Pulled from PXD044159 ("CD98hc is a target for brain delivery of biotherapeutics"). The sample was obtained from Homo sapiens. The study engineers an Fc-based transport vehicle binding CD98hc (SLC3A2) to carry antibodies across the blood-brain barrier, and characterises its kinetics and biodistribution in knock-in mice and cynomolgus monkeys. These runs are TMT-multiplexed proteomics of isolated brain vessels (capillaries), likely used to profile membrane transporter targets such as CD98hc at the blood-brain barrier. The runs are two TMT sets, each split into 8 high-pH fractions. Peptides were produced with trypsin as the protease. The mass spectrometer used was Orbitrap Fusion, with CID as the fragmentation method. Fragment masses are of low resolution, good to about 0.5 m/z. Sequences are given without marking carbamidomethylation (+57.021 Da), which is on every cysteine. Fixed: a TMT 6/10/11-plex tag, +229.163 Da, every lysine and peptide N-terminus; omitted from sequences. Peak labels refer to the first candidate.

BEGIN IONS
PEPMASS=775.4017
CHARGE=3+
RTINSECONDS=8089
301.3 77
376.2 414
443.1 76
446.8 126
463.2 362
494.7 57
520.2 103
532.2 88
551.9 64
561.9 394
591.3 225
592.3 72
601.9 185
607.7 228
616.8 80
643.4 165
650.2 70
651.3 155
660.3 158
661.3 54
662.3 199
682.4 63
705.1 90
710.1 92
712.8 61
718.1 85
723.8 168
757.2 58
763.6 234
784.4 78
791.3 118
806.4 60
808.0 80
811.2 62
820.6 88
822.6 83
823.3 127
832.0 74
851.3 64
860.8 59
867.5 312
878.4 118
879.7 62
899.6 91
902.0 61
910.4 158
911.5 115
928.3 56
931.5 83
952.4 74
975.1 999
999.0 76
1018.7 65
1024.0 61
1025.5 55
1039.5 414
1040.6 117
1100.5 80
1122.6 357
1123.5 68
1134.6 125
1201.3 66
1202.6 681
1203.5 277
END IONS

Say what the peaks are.
376.2 -> y1, 463.2 -> y2, 591.3 -> y3, 662.3 -> y4, 791.3 -> y5, 878.4 -> y6, 1025.5 -> y7, 1122.6 -> y8, 561.9 -> y8²⁺, 643.4 -> y9²⁺, 808.0 -> y12²⁺, 910.4 -> b6, 1039.5 -> b7, 520.2 -> b7²⁺, 1202.6 -> b8, 601.9 -> b8²⁺, 650.2 -> b9²⁺, 723.8 -> b10²⁺, 832.0 -> b12²⁺, 867.5 -> b13²⁺, 931.5 -> b14²⁺, 975.1 -> b15²⁺, 592.3 -> y3 M+1, 911.5 -> b6 M+1, 1040.6 -> b7 M+1, 1123.5 -> y8 M+1, 1203.5 -> b8 M+1

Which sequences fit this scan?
{"SYMVTVEYPFSEAQSK": "99%"}

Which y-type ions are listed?
y1, y2, y3, y4, y5, y6, y7, y8, y9 and y12.

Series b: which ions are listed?
b6, b7, b8, b9, b10, b12, b13, b14 and b15.

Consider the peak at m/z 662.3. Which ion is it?
The peak at m/z 662.3 is the ion y4, which here means the last 4 residues (AQSK), charge 1+.

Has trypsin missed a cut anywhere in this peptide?
No.